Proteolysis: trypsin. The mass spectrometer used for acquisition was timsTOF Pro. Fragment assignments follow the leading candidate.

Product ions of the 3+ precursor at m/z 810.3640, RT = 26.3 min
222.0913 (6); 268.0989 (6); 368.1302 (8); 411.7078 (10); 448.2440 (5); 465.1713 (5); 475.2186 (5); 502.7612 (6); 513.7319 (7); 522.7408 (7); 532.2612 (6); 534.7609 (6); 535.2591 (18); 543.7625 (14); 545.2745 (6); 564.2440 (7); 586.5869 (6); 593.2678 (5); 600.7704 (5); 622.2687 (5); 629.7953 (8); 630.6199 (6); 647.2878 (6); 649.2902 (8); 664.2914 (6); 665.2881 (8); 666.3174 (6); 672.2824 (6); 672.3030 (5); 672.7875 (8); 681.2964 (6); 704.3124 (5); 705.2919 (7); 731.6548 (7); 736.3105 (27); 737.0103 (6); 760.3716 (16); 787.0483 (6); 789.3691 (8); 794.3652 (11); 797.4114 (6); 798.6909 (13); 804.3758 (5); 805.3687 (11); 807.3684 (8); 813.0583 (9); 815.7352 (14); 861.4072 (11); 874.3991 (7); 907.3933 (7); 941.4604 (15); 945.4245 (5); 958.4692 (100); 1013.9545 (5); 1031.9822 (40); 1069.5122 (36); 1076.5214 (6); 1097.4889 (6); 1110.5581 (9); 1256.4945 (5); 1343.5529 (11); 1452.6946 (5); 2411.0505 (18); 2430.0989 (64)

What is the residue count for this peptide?
Residues: 21.

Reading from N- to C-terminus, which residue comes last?
K (lysine).

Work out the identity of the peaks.
532.2612 y(4); 647.2878 y(5) +D; 760.3716 y(6) +L; 861.4072 y(7) +T; 958.4692 y(8) +P; 543.7625 y(9)^2 +Q; 629.7953 y(11)^2 +GD; 805.3687 y(14)^2 +SYT; 368.1302 b(3) +GYM(ox); 907.3933 b(8); 1343.5529 b(12); 672.2824 b(12)^2; 736.3105 b(13)^2 +Q; 1069.5122 y(9)-17; 534.7609 y(9)-18^2; 535.2591 y(9)-17^2; 665.2881 b(6)-18; 672.7875 b(12)^2 13C

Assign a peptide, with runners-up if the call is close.
GYM(ox)TTIHSYTGDQPTLDTM(ox)HK
Probability correct: 0.99

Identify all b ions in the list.
b3, b8, b12 and b13.

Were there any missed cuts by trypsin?
Zero.

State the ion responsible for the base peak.
The ion observed at m/z 958.4692 is y(8). It represents the last 8 residues (PTLDTMHK), charge 1+.

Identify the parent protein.
Glyceraldehyde 3-phosphate dehydrogenase (CCNA_03358, A0A0H3CEP3), residues 174 to 194.